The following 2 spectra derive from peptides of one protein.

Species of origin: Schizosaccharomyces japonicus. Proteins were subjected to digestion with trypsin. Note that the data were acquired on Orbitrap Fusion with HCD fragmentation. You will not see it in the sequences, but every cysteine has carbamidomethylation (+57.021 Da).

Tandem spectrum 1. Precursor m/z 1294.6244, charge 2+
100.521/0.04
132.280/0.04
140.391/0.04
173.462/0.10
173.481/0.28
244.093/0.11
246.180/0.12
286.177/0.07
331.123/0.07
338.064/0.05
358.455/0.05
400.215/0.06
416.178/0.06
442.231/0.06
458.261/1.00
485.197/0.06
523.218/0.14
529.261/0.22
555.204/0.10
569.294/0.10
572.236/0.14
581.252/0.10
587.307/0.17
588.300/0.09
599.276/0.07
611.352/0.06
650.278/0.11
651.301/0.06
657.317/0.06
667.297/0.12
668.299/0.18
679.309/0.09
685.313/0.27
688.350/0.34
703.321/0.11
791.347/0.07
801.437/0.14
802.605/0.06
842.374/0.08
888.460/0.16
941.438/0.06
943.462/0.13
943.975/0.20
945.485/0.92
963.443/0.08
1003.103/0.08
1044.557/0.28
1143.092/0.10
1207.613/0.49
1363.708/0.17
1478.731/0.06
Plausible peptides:
- TAINESSPYFDGVYVGSLTEPDVK, 99%
Fragment matches: 458.261 [y4], 945.485 [y9], 1207.613 [y11], 688.350 [y6], 1044.557 [y10], 685.313 [b7-H2O], 529.261 [b5], 587.307 [y5], 1363.708 [y13], 888.460 [y8], 801.437 [y7], 523.218 [internal PYFD], 943.462 [y17(2+)], 246.180 [y2], 703.321 [b7], 244.093 [internal NE], 569.294 [y5-H2O], 679.309 [internal PYFDGV], 963.443 [b9], 331.123 [internal NES], 286.177 [b3], 1478.731 [y14], 400.215 [b4]

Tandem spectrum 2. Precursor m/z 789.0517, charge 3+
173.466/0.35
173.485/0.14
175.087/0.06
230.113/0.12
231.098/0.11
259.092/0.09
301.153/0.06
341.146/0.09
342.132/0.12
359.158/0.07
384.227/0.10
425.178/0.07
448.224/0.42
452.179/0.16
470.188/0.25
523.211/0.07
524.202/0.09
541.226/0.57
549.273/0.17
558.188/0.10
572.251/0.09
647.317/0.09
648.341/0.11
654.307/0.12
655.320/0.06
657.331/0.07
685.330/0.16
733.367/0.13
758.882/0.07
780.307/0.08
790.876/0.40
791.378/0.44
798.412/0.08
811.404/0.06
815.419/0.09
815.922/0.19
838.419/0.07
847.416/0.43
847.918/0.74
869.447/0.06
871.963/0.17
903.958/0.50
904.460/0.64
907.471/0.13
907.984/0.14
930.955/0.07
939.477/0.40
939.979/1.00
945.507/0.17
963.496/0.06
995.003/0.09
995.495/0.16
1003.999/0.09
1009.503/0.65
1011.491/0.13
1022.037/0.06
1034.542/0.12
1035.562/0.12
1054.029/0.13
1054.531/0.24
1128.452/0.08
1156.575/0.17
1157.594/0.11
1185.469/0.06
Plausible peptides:
- EETQALIDATHFPTYVTPM[+15.9949]GK, 99%
Fragment matches: 847.918 [y15(2+) isotope], 1009.503 [y9], 904.460 [y16(2+) isotope], 541.226 [b5-H2O], 903.958 [y16(2+)], 791.378 [y14(2+) isotope], 847.416 [y15(2+)], 448.224 [y4], 790.876 [y14(2+)], 939.477 [y17(2+)], 470.188 [b4-H2O], 1054.531 [y19(2+) isotope], 945.507 [y9-CH4SO], 549.273 [y5], 1156.575 [y10], 871.963 [y16-CH4SO(2+)], 733.367 [y13(2+)], 1054.029 [y19(2+)], 342.132 [b3-H2O], 230.113 [internal TQ], 654.307 [b6-H2O], 648.341 [y6], 231.098 [a2], 384.227 [y4-CH4SO], 259.092 [b2], 815.419 [y15-CH4SO(2+)], 341.146 [internal ETQ-H2O], 647.317 [y11(2+)], 995.003 [y18-NH3(2+)], 838.419 [y15-H2O(2+)], 425.178 [internal DATH], 359.158 [internal ETQ], 930.955 [y17-NH3(2+)], 1022.037 [y19-CH4SO(2+)], 301.153 [internal TQA], 811.404 [y7]

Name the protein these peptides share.
Pyruvate decarboxylase (SJAG_02734, B6K115).

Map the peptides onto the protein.
EETQALIDATHFPTYVTPMGK (233-253), TAINESSPYFDGVYVGSLTEPDVK (254-277).

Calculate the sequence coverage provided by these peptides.
Residues covered: 45; residues in the protein: 571; coverage: 8%.